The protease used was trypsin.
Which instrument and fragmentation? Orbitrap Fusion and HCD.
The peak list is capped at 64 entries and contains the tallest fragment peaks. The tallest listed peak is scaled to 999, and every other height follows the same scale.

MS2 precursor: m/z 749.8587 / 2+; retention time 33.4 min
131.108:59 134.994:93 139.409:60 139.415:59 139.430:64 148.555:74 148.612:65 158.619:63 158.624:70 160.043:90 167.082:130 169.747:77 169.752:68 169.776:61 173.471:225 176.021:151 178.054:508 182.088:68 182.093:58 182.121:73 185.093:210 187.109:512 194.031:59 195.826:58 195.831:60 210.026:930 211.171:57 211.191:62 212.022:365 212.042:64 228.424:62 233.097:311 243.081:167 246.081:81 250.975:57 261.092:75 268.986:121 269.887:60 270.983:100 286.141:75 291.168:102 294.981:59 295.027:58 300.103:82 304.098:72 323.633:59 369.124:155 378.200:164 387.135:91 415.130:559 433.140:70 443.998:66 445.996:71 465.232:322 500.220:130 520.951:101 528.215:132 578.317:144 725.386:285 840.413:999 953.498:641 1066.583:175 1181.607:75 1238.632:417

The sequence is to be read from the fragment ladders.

Since the precursor at m/z 749.8587 has charge 2+, its neutral mass is 1497.703 Da.

We read the y series from the C-terminus, starting from water plus a proton (19.018):
y 291.168: +272.150 = a stretch of undetermined residues
y 378.200: +87.032 = S
y 465.232: +87.032 = S
y 578.317: +113.085 = L/I
y 725.386: +147.069 = F
y 840.413: +115.027 = D
y 953.498: +113.085 = L/I
y 1066.583: +113.085 = L/I
y 1181.607: +115.024 = D
y 1238.632: +57.025 = G
Remaining mass between the last y ion and MH+: 260.08 = possibly E + M (order not shown)

With a proton (1.007) as the starting point, the b ladder from the N-terminus reads:
b2 261.092: +260.085 = possibly E + M (order not shown)
b4 433.140: +172.048 = possibly D + G (order not shown)

Result: {260.085}GDLLDFLSS{272.150}, incomplete where a mass is shown. L = Leu or Ile.

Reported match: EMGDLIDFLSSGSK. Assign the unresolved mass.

260.085: EM, 260.083 by calculation
272.150: GSK, 272.148 by calculation
Peptide mass: 1497.702 Da (calculated).

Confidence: high, 99%
Interpreted peaks: y8+ (840.413); y9+ (953.498); b4-H2O+ (415.130); y12+ (1238.632); y5+ (465.232); a2+ (233.097); y7+ (725.386); y10+ (1066.583); b2-H2O+ (243.081); y4+ (378.200); y6+ (578.317); b5-H2O+ (528.215); y3+ (291.168); b3-H2O+ (300.103); y11+ (1181.607); internal-GDL (286.141); b2+ (261.092); internal-MGD (304.098); b4+ (433.140)